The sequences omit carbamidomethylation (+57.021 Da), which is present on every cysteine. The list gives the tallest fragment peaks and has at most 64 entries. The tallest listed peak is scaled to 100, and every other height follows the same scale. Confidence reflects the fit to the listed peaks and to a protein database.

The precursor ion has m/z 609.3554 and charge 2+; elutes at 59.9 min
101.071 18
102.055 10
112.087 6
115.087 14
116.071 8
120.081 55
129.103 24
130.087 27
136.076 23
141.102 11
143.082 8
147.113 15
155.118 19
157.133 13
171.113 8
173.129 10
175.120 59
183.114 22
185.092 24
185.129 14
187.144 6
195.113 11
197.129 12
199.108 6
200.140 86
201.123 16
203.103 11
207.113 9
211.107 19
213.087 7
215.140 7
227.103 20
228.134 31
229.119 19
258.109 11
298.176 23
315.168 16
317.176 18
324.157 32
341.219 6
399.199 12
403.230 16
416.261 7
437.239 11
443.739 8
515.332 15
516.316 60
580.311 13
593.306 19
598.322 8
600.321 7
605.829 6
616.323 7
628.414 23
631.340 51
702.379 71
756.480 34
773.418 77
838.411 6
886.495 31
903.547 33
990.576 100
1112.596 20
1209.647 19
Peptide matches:
- NLSFQLVQLR, probability 99%
Modified residues: none
Elemental formula: C55H92N16O15
Calculated mass: 1216.6928 Da
Error: +2.8 ppm
Backbone bonds with an ion: 7 of 9
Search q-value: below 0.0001
Protein: Lipoprotein (HMPREF9195_01400, A0AA87NU38)
Residues the ladder does not order: N1-L2, Q8-L9
Ion assignments:
| m/z | ion |
|---|---|
| 175.12 | y1 |
| 416.26 | y3 |
| 515.33 | y4 |
| 628.41 | y5 |
| 756.48 | y6 |
| 903.55 | y7 |
| 990.58 | y8 |
| 228.13 | b2 |
| 315.17 | b3 |
| 211.11 | b2-17 |
| 200.14 | a2 |
| 341.22 | internal QLV |
| 101.07 | Q immonium |
| 112.09 | R-17 immonium |
| 120.08 | F immonium |
Probable second peptide in the scan: TTLAQTPPELAADIVER, charge 3, m/z 609.00; its peaks: b2 203.10, y3 403.23, y4 516.32, y5 631.34, y6 702.38, y7 773.42, y10 1112.60, y11 1209.65

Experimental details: The sample: material: cell pellet. Enzymatic digestion was performed using trypsin. Instrument for these spectra: Q Exactive.